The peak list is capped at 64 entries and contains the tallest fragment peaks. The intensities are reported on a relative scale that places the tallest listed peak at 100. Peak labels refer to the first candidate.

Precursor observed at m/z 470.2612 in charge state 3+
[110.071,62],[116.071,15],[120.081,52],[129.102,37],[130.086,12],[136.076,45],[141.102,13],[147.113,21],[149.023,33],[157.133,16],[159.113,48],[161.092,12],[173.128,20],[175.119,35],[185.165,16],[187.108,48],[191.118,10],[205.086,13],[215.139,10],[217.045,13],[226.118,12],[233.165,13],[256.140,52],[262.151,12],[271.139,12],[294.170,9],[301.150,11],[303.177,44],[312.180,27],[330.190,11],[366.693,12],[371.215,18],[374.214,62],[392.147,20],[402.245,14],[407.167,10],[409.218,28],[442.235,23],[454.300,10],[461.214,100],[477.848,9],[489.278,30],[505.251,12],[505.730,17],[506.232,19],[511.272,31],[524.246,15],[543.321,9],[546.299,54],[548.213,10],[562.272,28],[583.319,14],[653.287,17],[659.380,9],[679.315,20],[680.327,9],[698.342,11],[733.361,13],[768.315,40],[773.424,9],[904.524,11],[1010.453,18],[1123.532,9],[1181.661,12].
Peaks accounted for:
y1	175.119
y3	303.177
y4	402.245
y5	489.278
y6	546.299
y7	659.380
y8	773.424
b4-NH3	407.167
b5-H2O	505.251
b5-NH3	506.232
b7-NH3	733.361
b7-H2O++	366.693
immonium H	110.071
Matches:
- QTGHVINLGSVAGR	0.99
Elemental formula: C59H101N21O19; Calculated mass: 1407.7583 Da; Precursor error: +2.5 ppm; Matched intensity: 22%; Backbone bonds with an ion: 7 of 13; Residues whose order the peaks leave open: Q1-I6, A12-G13

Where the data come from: Material from Phaffia rhodozyma was analysed. Sample conditions: strain: CBS 6938; material: cells; time: 12 h culture; extract: K-ε-GG ubiquitin remnant peptide enrichment. The protease here was trypsin. Which instrument and fragmentation? Q Exactive HF-X and HCD.